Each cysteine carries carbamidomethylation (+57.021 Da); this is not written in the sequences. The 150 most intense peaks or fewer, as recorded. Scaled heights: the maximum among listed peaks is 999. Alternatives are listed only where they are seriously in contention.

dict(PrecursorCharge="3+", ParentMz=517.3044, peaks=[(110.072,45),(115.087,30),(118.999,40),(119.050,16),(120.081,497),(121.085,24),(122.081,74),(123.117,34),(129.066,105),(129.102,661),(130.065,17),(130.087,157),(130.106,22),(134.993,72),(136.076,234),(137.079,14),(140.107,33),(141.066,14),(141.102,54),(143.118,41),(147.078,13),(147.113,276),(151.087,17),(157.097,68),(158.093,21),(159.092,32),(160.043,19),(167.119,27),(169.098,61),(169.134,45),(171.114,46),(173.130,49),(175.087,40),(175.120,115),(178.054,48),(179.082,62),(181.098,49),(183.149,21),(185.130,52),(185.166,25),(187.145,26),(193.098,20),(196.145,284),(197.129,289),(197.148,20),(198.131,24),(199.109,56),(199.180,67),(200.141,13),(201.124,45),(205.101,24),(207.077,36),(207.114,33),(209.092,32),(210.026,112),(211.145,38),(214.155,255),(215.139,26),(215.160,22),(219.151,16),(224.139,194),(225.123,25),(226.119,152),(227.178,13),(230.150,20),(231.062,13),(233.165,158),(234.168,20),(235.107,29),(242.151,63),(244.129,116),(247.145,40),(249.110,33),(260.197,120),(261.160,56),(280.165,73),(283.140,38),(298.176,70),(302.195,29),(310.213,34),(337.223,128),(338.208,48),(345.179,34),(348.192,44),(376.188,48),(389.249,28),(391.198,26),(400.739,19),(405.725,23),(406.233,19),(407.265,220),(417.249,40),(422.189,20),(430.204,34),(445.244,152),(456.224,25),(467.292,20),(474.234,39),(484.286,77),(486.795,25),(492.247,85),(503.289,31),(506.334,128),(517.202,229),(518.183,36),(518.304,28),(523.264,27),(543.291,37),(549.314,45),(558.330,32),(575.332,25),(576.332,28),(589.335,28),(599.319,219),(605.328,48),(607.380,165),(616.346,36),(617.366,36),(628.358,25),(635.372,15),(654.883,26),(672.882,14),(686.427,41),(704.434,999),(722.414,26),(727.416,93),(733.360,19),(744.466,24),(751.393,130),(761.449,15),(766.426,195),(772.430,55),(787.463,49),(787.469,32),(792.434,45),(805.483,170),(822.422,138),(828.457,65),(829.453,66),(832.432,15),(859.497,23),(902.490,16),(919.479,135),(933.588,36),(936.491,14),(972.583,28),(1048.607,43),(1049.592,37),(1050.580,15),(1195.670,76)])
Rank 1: QIIFDKTPTVFLK, probability 99%
Mods: none | Formula: C75H120N16O19 | Share of listed intensity explained: 56% | Cleavages seen: 11 of 12 | Protein match: Dol-P-Man:Man(7)GlcNAc(2)-PP-Dol alpha-1,6-mannosyltransferase (ALG12, P53730) | Protein positions: 513-525 | Protein's organism: Saccharomyces cerevisiae | Observed mass: 1548.891 Da | Order not shown by the fragments: Q1-I2
Ion assignments: 120.081 -> immonium F, 121.085 -> immonium F isotope, 129.102 -> y1-H2O, 130.087 -> y1-NH3, 130.106 -> y1-H2O isotope, 147.113 -> y1, 171.114 -> internal TP-CO, 173.130 -> internal TV-CO, 181.098 -> internal TP-H2O, 199.109 -> internal TP, 201.124 -> internal TV, 214.155 -> a2, 215.160 -> a2 isotope, 219.151 -> internal VF-CO, 224.139 -> b2-H2O, 225.123 -> b2-NH3, 230.150 -> internal KT, 233.165 -> internal IF-CO, 234.168 -> internal IF-CO isotope, 242.151 -> b2, 244.129 -> internal DK, 247.145 -> internal VF, 260.197 -> y2, 261.160 -> internal IF, 280.165 -> internal PTV-H2O, 298.176 -> internal PTV, 337.223 -> b3-H2O, 338.208 -> b3-NH3, 345.179 -> internal DKT, 348.192 -> internal TVF, 376.188 -> internal IFD, 391.198 -> internal FDK, 407.265 -> y3, 445.244 -> internal PTVF, 467.292 -> y8++, 492.247 -> internal FDKT, 506.334 -> y4, 558.330 -> internal PTVFL, 589.335 -> y10-H2O++, 599.319 -> b5-H2O, 607.380 -> y5, 654.883 -> y11++, 686.427 -> y6-H2O, 704.434 -> y6, 727.416 -> b6-H2O, 787.469 -> y7-H2O, 805.483 -> y7, 828.457 -> b7-H2O, 829.453 -> b7-NH3, 1048.607 -> y9, 1195.670 -> y10

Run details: Species listed for the study: Chlamydomonas reinhardtii and Saccharomyces cerevisiae. The peptides result from digestion with trypsin. Instrument used: Q Exactive HF. The peak lists were processed by MaxQuant, which moves fragments of known charge to their 1+ m/z.